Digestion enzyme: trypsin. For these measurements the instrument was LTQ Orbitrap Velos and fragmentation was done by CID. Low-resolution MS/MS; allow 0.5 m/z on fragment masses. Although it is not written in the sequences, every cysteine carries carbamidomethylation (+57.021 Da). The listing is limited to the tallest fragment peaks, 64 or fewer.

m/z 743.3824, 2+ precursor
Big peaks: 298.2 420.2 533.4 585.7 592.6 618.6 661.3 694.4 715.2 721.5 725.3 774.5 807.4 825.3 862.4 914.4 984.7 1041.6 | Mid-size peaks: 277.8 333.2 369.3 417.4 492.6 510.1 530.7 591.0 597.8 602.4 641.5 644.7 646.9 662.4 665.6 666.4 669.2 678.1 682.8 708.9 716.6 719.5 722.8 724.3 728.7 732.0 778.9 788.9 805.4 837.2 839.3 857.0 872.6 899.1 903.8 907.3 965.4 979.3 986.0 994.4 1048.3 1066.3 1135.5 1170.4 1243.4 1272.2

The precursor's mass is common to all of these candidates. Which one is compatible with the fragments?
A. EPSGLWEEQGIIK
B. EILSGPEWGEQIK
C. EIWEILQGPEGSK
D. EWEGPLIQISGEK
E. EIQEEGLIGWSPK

The answer is EWEGPLIQISGEK, option D. b and y ions matched: 0 for A, 2 for B, 3 for C, 12 for D and 1 for E.

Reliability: secure, 99%
Fragment assignments: 333.2 = y3 | 420.2 = y4 | 533.4 = y5 | 661.3 = y6 | 774.5 = y7 | 984.7 = y9 | 1041.6 = y10 | 585.7 = y11²⁺ | 825.3 = b7 | 298.2 = b2-H2O | 694.4 = b6-H2O | 807.4 = b7-H2O | 1135.5 = b10-H2O | 417.4 = a3 | 662.4 = y6 13C